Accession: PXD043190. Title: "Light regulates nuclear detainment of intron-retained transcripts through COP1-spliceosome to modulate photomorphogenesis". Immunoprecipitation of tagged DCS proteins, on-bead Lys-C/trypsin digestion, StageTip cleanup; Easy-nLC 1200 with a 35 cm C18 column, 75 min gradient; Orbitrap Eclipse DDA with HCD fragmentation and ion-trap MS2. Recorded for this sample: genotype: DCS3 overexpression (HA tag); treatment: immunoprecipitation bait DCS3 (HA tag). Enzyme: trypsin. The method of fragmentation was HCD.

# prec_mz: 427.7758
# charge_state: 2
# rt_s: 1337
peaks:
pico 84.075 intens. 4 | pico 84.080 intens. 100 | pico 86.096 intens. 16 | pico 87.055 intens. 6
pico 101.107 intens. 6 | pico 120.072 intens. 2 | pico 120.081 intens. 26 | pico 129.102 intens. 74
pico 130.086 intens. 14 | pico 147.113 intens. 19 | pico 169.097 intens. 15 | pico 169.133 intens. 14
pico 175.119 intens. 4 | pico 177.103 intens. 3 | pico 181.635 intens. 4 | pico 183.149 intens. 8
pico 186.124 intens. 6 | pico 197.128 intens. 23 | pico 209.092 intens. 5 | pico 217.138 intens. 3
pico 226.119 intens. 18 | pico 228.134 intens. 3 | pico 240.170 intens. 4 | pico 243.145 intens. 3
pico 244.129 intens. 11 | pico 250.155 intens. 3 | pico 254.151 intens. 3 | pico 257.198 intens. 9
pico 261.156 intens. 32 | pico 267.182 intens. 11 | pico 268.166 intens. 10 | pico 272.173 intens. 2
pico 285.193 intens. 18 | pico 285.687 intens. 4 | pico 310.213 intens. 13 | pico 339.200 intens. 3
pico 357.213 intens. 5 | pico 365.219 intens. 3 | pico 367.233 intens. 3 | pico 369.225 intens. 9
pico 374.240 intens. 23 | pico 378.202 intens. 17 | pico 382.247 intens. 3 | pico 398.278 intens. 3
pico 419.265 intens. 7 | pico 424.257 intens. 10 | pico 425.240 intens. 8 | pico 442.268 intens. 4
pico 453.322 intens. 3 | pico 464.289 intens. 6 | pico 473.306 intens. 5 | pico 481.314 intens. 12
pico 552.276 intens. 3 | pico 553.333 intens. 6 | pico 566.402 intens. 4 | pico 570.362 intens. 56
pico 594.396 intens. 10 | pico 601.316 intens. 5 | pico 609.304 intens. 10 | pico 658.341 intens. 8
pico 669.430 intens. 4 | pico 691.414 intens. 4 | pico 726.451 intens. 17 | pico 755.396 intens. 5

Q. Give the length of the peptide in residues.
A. Its length is 8 residues.

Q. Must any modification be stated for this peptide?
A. Modifications to report: none.

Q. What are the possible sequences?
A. KGVPVLNK
How sure: 99%
Alternatives: -

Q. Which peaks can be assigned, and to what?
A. immonium K-NH3 at 84.080; immonium L/I at 86.096; immonium N at 87.055; a_1 at 101.107; y_1-H2O at 129.102; y_1-NH3 at 130.086; y_1 at 147.113; b_2-NH3 at 169.097; internal VP-CO at 169.133; b_2 at 186.124; internal VP at 197.128; internal LN at 228.134; y_2-H2O at 243.145; y_2-NH3 at 244.129; internal GVP at 254.151; a_3 at 257.198; y_2 at 261.156; b_3-H2O at 267.182; b_3-NH3 at 268.166; b_3 at 285.193; y_5++ at 285.687; internal PVL at 310.213; y_3-NH3 at 357.213; b_4-NH3 at 365.219; y_3 at 374.240; b_4 at 382.247; prec-NH3++ at 419.265; internal PVLN at 424.257; a_5 at 453.322; b_5-NH3 at 464.289; y_4 at 473.306; b_5 at 481.314; y_5-NH3 at 553.333; a_6 at 566.402; y_5 at 570.362; b_6 at 594.396; y_6 at 669.430; b_7-NH3 at 691.414; y_7 at 726.451

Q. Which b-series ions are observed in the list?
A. b2, b3, b4, b5 and b6.

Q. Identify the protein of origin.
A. Chaperone protein dnaJ A6, chloroplastic (DJA6, Q9SJZ7), residues 391 to 398; number of other genes with the same peptide: 7.